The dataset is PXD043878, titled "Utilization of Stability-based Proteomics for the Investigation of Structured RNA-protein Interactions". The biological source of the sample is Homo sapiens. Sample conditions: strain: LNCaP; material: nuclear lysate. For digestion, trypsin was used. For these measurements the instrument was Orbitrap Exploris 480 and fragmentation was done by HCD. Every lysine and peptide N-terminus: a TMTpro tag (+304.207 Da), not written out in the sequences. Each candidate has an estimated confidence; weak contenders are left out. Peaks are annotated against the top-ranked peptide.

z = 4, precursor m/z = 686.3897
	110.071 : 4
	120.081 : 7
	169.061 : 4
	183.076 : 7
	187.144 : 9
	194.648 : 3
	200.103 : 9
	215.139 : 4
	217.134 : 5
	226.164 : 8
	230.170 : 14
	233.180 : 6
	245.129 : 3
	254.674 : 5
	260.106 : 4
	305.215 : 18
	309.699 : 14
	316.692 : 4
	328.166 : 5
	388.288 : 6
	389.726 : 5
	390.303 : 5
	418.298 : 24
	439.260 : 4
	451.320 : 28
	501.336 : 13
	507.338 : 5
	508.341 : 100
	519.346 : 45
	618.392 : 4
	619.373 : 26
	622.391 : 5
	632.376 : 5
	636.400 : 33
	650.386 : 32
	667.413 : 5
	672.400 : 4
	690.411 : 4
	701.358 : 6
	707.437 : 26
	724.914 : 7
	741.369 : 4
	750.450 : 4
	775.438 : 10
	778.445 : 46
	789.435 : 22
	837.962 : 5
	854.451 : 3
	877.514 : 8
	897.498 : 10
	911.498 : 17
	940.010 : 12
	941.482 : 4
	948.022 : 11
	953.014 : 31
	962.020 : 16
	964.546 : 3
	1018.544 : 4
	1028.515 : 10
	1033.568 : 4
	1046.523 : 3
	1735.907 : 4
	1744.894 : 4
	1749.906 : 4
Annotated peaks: y1 +K (451.320) | y1²⁺ (226.164) | y2 +G (508.341) | y2²⁺ (254.674) | y3 +Q (636.400) | y4 +A (707.437) | b1 +L (418.298) | b2 +T (519.346) | b3 +M (650.386) | b4 +Q (778.445) | b5 +V (877.514) | b6 +S (964.546) | b10²⁺ (724.914) | b11²⁺ +E (789.435) | b12²⁺ +P (837.962) | b13²⁺ +F (911.498) | b14²⁺ +T (962.020) | y3-H2O (618.392) | y3-NH3 (619.373) | y4-NH3 (690.411) | b2-H2O (501.336) | b3-H2O (632.376) | b7-H2O (1033.568) | b14-H2O²⁺ (953.014) | a1 (390.303) | a3 (622.391) | a4 (750.450) | int TI-CO (187.144) | int AQ (200.103) | int TI (215.139) | int PF-CO (217.134) | int PF (245.129) | int MQ (260.106) | F immonium (120.081) | tag ion (305.215)
Hits:
  LTMQVSSLQREPFTIAQGK 99%
Mods: only the fixed ones
Molecular formula: C109[13C]14H206N28[15N]4O35S
Monoisotopic mass: 2741.5395 Da
Precursor error: -3.6 ppm
Share of listed intensity explained: 76%
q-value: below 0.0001
Protein: Protein DEK (DEK, P35659)
Location: 66-84
Measured neutral mass: 2741.530 Da